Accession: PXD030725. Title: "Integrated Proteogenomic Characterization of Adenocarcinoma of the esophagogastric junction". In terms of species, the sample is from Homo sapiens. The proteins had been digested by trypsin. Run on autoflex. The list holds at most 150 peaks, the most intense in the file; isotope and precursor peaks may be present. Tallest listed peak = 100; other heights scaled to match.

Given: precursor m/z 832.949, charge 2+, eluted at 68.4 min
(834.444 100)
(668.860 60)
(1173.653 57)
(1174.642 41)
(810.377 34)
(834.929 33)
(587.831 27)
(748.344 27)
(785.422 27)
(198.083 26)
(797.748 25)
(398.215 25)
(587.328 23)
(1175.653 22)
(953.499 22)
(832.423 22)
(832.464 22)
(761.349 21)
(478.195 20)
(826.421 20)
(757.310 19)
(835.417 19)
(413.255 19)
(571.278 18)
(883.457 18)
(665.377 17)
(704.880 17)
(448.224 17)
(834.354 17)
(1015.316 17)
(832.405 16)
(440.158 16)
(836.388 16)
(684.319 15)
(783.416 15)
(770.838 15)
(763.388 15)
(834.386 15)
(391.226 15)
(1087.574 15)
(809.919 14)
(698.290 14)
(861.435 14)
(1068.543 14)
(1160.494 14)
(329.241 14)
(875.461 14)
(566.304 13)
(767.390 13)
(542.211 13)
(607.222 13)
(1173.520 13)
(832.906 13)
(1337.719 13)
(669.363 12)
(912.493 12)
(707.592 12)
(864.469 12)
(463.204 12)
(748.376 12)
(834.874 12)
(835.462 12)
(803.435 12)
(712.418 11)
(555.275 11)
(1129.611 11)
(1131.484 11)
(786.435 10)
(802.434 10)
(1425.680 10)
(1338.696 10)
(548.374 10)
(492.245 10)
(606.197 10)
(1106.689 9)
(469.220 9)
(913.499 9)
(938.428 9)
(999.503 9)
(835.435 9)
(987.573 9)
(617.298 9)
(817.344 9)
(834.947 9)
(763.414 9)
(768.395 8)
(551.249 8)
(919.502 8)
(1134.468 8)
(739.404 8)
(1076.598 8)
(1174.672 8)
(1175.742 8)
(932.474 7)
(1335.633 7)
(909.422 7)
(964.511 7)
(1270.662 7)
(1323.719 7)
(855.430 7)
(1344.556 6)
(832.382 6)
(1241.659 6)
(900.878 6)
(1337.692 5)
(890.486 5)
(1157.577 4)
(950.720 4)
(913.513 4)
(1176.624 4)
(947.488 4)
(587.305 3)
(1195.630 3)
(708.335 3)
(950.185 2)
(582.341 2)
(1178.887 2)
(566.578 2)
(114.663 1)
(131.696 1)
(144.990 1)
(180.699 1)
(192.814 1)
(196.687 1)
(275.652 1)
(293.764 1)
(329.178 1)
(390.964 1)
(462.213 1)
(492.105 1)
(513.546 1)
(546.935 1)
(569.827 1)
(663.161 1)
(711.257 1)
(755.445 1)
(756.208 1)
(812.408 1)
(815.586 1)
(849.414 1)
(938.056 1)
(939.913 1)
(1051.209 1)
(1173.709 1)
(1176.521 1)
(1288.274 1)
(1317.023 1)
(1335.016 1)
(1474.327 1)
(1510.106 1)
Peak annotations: 668.86 y12++, 1173.65 y11, 587.83 y11++ 13C, 785.42 b7-H2O, 587.33 y11++, 669.36 y12++ 13C, 803.44 b7, 492.25 b4, 1076.60 y10, 1157.58 b11-H2O, 329.18 b3
What it could be:
- NTIYPLTVDGTVFPK	very likely, 90%
Mods: none; Molecular formula: C78H121N17O23; Share of listed intensity explained: 14%; Cleavages seen: 4 of 14; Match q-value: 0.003; Source protein: Carboxylesterase 3 (CES3, Q6UWW8); Residues: 309-323